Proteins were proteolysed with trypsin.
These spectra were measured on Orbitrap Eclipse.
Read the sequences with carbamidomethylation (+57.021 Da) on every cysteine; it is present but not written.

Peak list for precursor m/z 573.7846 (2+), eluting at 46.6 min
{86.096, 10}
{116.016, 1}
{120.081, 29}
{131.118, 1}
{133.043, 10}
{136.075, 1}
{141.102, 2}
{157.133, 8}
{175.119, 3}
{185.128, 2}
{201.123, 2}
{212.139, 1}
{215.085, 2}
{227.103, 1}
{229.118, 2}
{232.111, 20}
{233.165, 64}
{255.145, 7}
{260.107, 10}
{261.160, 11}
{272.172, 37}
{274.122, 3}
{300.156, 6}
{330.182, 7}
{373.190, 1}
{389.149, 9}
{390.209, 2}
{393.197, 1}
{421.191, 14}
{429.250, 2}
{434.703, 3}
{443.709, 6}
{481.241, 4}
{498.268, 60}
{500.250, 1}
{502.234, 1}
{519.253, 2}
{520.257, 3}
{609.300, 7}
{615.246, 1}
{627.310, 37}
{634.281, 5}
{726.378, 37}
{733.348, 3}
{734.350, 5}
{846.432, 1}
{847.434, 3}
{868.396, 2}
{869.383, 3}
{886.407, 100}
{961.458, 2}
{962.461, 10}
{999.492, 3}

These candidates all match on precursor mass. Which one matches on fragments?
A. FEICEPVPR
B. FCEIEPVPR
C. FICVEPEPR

FICVEPEPR, listed as C.

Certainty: almost certain
Fragment assignments: 86.096 (L/I immonium), 120.081 (F immonium), 133.043 (C(cam) immonium), 175.119 (y1), 201.123 (internal VE-CO), 227.103 (internal EP), 229.118 (internal VE), 232.111 (internal CV-CO), 233.165 (a2), 255.145 (y2-NH3), 260.107 (internal CV), 261.160 (b2), 272.172 (y2), 274.122 (internal IC), 373.190 (internal ICV), 389.149 (internal CVE), 393.197 (a3), 421.191 (b3), 434.703 (y7-H2O²⁺), 443.709 (y7²⁺), 481.241 (y4-NH3), 498.268 (y4), 500.250 (y8²⁺), 502.234 (internal ICVE), 520.257 (b4), 609.300 (y5-H2O), 627.310 (y5), 726.378 (y6), 868.396 (y7-H2O), 869.383 (y7-NH3), 886.407 (y7), 999.492 (y8)
Further peaks fit a co-eluting peptide: AIDLVDEAGSR, charge 2, m/z 573.29; its peaks: 185.128 (b2), 300.156 (b3), 390.209 (y4), 519.253 (y5), 634.281 (y6), 733.348 (y7), 846.432 (y8), 961.458 (y9)